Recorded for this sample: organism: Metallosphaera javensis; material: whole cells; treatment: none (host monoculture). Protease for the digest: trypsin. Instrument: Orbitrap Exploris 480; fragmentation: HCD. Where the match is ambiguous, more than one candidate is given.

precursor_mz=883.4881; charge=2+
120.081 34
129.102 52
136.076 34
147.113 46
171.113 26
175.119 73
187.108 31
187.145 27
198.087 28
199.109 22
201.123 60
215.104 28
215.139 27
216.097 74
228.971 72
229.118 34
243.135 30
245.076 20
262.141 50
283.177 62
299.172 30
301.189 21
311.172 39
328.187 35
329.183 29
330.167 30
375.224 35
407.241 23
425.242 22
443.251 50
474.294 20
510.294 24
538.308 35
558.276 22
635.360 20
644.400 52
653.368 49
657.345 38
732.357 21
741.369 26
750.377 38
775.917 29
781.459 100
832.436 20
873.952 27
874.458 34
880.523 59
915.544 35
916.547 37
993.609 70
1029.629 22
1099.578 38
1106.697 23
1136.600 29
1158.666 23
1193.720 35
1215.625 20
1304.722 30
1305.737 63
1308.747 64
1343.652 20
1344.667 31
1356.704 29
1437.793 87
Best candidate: GGTIEDSILVHGLVLDK (near certain, 99%)
Share of listed intensity explained: 39%
Backbone bonds with an ion: 13 of 16
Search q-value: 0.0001
Identified fragments: 129.10 = y1-H2O, 147.11 = y1, 198.09 = b3-H2O, 216.10 = b3, 262.14 = y2, 301.19 = a4, 311.17 = b4-H2O, 328.19 = int(VLD), 329.18 = b4, 375.22 = y3, 407.24 = int(LVHG), 474.29 = y4, 644.40 = y6, 781.46 = y7, 880.52 = y8, 993.61 = y9, 1106.70 = y10, 1193.72 = y11, 1308.75 = y12, 1437.79 = y13